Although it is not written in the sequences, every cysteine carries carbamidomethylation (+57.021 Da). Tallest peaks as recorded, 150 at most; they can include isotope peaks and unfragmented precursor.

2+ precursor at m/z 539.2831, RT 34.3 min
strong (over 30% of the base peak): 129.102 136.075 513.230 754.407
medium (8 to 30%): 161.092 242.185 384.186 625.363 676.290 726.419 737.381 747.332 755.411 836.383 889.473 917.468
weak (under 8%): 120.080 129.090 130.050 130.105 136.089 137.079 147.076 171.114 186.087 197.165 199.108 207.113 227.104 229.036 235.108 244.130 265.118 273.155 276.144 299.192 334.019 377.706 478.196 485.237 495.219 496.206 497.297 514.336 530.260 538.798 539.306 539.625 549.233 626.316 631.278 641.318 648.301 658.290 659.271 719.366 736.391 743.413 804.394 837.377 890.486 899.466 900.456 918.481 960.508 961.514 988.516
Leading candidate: KIPTGQEYAA - very high
Formula: C48H76N12O16 | Backbone bonds with an ion: 6 of 9 | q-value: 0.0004 | From protein: Calcium/calmodulin-dependent protein kinase type II subunit delta (CAMK2D, Q13557) | Location: 33-42 | Species: Homo sapiens | Measured neutral mass: 1076.552 Da
Fragment ions: 161.092 y(2) +AA, 836.383 y(8), 242.185 b(2) +KI, 497.297 b(5) +PTG, 625.363 b(6) +Q, 754.407 b(7) +E, 377.706 b(7)++, 917.468 b(8) +Y, 988.516 b(9) +A, 736.391 b(7)-H2O, 737.381 b(7)-NH3, 899.466 b(8)-H2O, 900.456 b(8)-NH3, 889.473 a(8), 960.508 a(9), 171.114 internal-PT-CO, 186.087 internal-GQ, 199.108 internal-PT, 207.113 internal-YA-CO, 235.108 internal-YA, 384.186 internal-PTGQ, 513.230 internal-PTGQE, 676.290 internal-PTGQEY, 136.075 imm(Y), 137.079 imm(Y) isotope, 755.411 b(7) isotope, 961.514 a(9) isotope

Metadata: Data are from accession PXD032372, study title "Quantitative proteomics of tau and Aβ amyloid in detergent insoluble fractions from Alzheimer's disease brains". The sample material stems from Homo sapiens. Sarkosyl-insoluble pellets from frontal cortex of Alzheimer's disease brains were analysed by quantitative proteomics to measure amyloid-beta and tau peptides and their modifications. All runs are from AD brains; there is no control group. Conditions of this sample: material: frontal cortex; clinical group: Alzheimer's disease. Digestion of the proteins employed Lys-N. The instrument was Orbitrap Eclipse, and the fragmentation method was HCD.